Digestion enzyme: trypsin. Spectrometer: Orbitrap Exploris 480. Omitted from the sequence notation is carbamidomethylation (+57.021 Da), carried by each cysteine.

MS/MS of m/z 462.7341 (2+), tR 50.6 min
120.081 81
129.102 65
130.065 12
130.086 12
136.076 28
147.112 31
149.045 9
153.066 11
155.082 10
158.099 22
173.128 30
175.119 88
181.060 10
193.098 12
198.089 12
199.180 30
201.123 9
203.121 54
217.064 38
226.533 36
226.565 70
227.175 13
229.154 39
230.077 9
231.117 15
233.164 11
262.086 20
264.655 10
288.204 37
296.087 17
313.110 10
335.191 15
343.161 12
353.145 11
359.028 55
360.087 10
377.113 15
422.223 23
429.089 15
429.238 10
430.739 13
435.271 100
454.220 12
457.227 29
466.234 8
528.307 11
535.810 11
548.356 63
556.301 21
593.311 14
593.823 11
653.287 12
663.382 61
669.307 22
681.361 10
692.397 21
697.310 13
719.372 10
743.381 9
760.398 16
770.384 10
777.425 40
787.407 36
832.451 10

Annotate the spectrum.
immonium F = 120.081, y1 = 175.119, b2-CH4SO = 198.089, b2 = 262.086, y2 = 288.204, internal-NDI = 343.161, b3-NH3 = 360.087, b3 = 377.113, y3 = 435.271, p-NH3++ = 454.220, y4 = 548.356, y5 = 663.382, y6-NH3 = 760.398, y6 = 777.425

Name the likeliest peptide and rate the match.
1) M[+15.9949]NDIFLR (very strong)

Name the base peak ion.
That peak, m/z 435.271, is y3: the last 3 residues (FLR), charge 1+.